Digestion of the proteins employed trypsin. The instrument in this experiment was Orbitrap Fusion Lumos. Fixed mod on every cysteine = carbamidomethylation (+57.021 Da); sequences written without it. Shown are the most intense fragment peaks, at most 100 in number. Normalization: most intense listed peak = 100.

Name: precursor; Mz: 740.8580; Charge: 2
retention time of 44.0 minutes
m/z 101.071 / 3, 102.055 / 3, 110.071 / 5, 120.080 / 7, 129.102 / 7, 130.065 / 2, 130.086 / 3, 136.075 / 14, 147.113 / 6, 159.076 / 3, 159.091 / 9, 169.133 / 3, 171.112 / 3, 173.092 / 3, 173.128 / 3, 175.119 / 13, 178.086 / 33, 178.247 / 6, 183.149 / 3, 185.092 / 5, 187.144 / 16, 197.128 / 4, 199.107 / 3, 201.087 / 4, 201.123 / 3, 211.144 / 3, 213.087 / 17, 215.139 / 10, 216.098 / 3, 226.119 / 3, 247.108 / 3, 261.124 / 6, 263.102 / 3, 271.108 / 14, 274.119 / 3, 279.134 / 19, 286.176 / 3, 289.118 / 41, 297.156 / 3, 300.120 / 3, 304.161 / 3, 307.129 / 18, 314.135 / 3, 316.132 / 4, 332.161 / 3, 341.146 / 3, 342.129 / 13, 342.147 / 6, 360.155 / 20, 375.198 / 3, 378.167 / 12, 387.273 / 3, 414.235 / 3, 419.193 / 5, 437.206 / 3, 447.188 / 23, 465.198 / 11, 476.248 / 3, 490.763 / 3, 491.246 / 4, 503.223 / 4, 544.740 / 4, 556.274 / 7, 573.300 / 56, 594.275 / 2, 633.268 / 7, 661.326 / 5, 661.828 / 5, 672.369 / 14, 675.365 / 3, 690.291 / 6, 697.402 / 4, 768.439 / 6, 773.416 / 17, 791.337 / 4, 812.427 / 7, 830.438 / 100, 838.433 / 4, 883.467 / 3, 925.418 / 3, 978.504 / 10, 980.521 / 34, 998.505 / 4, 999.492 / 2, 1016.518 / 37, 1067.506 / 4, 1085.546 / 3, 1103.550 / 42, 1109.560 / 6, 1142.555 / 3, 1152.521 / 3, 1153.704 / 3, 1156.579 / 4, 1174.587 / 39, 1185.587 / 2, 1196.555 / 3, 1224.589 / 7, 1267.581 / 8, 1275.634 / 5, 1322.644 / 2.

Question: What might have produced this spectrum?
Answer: (+42.01)-YTASWGTVPTAER
Certainty: 0.85

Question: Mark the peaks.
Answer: 102.06 imm E | 136.08 imm Y | 159.08 int(AS) | 159.09 imm W | 169.13 int(VP-CO) | 171.11 int(PT-CO) | 173.09 int(TA) | 173.13 int(TV-CO) | 175.12 y1 | 178.09 a1 | 197.13 int(VP) | 199.11 int(PT) | 201.09 int(AE) | 201.12 int(TV) | 274.12 int(SW) | 279.13 a2 | 289.12 b2-H2O | 304.16 y2 | 307.13 b2 | 360.16 b3-H2O | 375.20 y3 | 378.17 b3 | 437.21 a4 | 447.19 b4-H2O | 465.20 b4 | 476.25 y4 | 556.27 y5-NH3 | 573.30 y5 | 633.27 b5-H2O | 672.37 y6 | 690.29 b6-H2O | 773.42 y7 | 791.34 b7-H2O | 812.43 y8-H2O | 830.44 y8 | 998.51 y9-H2O | 999.49 y9-NH3 | 1016.52 y9 | 1085.55 y10-H2O | 1103.55 y10 | 1156.58 y11-H2O | 1174.59 y11 | 1275.63 y12